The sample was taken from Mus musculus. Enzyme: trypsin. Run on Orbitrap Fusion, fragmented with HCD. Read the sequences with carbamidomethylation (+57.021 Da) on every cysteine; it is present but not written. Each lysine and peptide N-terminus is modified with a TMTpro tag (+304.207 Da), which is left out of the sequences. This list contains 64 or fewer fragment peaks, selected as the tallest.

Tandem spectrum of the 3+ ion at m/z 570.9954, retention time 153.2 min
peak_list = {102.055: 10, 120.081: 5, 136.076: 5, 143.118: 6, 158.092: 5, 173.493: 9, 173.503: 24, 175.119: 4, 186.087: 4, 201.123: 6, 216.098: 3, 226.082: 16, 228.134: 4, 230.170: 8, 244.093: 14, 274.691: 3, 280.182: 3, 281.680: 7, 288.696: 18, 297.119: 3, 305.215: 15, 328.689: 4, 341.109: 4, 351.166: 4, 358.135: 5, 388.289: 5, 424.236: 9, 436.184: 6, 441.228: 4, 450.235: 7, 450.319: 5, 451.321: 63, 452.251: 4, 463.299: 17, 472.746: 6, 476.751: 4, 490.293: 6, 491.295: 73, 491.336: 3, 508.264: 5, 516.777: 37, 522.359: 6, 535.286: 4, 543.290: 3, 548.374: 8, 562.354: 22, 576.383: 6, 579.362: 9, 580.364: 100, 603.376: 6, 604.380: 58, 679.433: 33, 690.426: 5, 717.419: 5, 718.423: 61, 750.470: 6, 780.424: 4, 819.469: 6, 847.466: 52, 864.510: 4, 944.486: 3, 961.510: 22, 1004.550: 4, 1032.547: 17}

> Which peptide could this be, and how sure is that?
WLNENAVEK
Estimated probability: 99%
Alternative assignments: none in contention

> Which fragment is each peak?
451.321,y1
580.364,y2
679.433,y3
750.470,y4
864.510,y5
491.295,b1
604.380,b2
718.423,b3
847.466,b4
961.510,b5
1032.547,b6
562.354,y2-H2O
281.680,y2-H2O++
944.486,b5-NH3
463.299,a1
576.383,a2
690.426,a3
819.469,a4
1004.550,a6
158.092,int(NA-CO)
186.087,int(NA)
216.098,int(NE-CO)
226.082,int(NE-H2O)
228.134,int(LN)
244.093,int(NE)
358.135,int(NEN)
102.055,E immonium
305.215,cleaved tag

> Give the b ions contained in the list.
b1, b2, b3, b4, b5 and b6.

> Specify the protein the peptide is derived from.
Adenosylhomocysteinase (Ahcy, P50247), residues 310 to 318; number of other genes with the same peptide: 3.

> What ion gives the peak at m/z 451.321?
m/z 451.321 is assigned as y1, that is, the last residue (K), charge 1+.

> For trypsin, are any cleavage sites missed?
The peptide contains none.